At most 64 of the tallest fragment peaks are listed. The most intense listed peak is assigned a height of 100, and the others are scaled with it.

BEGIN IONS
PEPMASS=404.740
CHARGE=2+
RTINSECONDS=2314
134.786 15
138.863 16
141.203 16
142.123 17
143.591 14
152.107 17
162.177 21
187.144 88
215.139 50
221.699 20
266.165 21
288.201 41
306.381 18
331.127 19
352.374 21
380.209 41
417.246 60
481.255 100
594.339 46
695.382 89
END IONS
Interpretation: ITITNDK[Label:2H(4)] - favoured, 75%; else ITLTNDK[Label:2H(4)] - outside chance, 25%
Precursor neutral mass: 807.465 Da
Marked peaks (top candidate): 481.255 (y4); 695.382 (y6); 187.144 (a2); 215.139 (b2); 594.339 (y5); 380.209 (y3); 266.165 (y2); 331.127 (internal-TND)

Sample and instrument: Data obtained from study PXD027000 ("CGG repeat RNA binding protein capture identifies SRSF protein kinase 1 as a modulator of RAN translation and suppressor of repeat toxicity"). The sample was sourced from Homo sapiens. Triplex SILAC HEK293T, PP7-tagged RNA baits captured with PCP-3xFLAG on M2 FLAG beads; on-bead DTT reduction and trypsin digestion; 50 cm PepMap C18 nano-LC, 180 min gradient; Orbitrap Fusion. Sample details: strain: HEK293T; material: cells; extract: FLAG pull-down of PP7-tagged RNA. The proteins were cleaved with trypsin. Run on Orbitrap Fusion, fragmented with HCD.